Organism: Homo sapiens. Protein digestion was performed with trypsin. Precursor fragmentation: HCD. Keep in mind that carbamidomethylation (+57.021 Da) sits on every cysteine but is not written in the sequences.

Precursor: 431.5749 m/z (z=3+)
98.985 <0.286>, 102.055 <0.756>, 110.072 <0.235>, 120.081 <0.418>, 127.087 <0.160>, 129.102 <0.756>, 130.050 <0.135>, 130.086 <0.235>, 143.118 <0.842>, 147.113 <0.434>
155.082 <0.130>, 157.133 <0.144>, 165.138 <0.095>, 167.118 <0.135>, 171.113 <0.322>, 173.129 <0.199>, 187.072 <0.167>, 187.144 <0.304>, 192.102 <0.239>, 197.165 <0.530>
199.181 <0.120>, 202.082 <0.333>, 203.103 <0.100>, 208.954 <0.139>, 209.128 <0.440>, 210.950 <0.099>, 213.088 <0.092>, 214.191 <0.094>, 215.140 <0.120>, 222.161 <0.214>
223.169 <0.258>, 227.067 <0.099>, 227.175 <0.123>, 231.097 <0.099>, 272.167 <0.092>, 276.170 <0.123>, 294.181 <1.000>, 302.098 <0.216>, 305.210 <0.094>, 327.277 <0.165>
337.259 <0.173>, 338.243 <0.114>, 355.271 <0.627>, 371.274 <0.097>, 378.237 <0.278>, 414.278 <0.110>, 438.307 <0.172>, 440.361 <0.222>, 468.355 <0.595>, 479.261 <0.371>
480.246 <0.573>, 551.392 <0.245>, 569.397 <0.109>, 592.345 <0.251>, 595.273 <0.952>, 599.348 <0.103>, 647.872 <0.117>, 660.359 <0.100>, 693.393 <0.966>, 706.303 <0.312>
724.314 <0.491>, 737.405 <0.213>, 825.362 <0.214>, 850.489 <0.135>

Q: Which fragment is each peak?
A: 147.11 y1 +K, 294.18 y2 +F, 480.25 y4 +GE, 595.27 y5 +D, 724.31 y6 +E, 825.36 y7 +T, 355.27 b3 +KII, 468.36 b4 +I, 569.40 b5 +T, 129.10 y1-H2O, 130.09 y1-NH3, 276.17 y2-H2O, 706.30 y6-H2O, 337.26 b3-H2O, 338.24 b3-NH3, 551.39 b5-H2O, 214.19 a2, 327.28 a3, 440.36 a4, 302.10 int. EDG, 102.06 imm(E), 120.08 imm(F)

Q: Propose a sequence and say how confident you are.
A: KIIITEDGEFK [99%]

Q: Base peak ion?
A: You are looking at y2 at m/z 294.181, which corresponds to the last 2 residues (FK), charge 1+.

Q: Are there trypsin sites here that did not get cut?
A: Cleavage was missed after K1, for a total of 1.

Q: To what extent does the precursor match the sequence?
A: Against the calculated m/z of 431.5747, the error is +0.4 ppm.

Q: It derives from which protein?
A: DNA-directed RNA polymerase II subunit RPB1 (POLR2A, P24928), residues 1319 to 1329.